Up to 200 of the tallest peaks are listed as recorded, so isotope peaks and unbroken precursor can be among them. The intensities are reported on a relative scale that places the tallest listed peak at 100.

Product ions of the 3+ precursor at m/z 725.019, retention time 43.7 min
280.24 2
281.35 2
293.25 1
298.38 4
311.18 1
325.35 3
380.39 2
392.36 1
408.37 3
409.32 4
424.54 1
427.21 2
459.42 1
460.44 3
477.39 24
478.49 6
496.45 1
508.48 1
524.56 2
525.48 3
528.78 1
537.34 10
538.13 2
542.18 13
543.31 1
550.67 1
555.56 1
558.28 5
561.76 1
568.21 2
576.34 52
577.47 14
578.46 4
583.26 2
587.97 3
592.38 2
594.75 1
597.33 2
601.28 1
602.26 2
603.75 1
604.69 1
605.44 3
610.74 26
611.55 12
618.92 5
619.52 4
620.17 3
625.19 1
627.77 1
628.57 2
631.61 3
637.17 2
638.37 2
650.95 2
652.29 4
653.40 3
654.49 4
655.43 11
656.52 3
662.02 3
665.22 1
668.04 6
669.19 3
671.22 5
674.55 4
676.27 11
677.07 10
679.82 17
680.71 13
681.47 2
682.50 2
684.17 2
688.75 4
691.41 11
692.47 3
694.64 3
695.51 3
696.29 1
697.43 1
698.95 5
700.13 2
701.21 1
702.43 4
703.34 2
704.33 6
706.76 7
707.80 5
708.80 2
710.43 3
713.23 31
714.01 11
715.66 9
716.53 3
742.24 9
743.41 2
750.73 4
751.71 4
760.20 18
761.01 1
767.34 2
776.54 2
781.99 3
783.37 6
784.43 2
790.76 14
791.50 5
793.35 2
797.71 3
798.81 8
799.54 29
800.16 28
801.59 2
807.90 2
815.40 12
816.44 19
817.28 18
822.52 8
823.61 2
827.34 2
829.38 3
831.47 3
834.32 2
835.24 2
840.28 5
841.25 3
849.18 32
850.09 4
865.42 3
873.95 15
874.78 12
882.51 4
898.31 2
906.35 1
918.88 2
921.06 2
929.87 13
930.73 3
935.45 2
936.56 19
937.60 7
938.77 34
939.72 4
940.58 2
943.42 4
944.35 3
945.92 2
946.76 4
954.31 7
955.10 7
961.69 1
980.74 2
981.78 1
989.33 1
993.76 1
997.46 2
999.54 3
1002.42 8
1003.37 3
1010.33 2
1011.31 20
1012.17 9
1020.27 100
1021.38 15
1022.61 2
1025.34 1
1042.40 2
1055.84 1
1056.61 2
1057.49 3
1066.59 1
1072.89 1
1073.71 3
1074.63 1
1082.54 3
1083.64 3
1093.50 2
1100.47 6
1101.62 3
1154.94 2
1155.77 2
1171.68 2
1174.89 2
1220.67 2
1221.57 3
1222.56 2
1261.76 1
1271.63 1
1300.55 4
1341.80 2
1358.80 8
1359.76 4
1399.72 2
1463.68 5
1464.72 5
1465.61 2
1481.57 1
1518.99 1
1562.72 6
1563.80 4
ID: K[+6.0201]YEDIC[+57.0215]PSTHNMDVPNIK[+6.0201]
ID confidence: 0.99
Modified residues: a heavy SILAC label on K1, carbamidomethylation on C6 and a heavy SILAC label on K18 | Monoisotopic mass: 2172.0382 Da | Share of listed intensity explained: 50% | Bond coverage: 13 of 17 | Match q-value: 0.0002
Identified fragments:
477.39,y4
576.34,y5
691.41,y6
822.52,y7
936.56,y8
1073.71,y9
537.34,y9++
587.97,y10++
1358.80,y12
679.82,y12++
760.20,y13++
816.44,y14++
873.95,y15++
938.77,y16++
1020.27,y17++
427.21,b3
542.18,b4
655.43,b5
815.40,b6
999.54,b8
1100.47,b9
676.27,b11++
742.24,b12++
799.54,b13++
849.18,b14++
610.74,b10-NH3++ or b10-H2O++
790.76,b13-H2O++ or b13-NH3++
1002.42,b17-H2O++ or b17-NH3++
1011.31,b17++ or y17-H2O++
478.49,y4 isotope
543.31,b4 isotope
577.47,y5 isotope
656.52,b5 isotope
692.47,y6 isotope
823.61,y7 isotope
937.60,y8 isotope
1074.63,y9 isotope
1101.62,b9 isotope
1359.76,y12 isotope

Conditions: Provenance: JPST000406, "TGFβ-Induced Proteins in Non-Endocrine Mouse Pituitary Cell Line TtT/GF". Species sampled: Mus musculus. The sample: strain: TtT/GF; material: cultured cells; silac mix: vehicle (light) and SB431542 TGFβ receptor I inhibitor (heavy); fraction: fraction 24. Enzyme: trypsin. Instrument for these spectra: LTQ Orbitrap. Fragment tolerance: 0.5 m/z.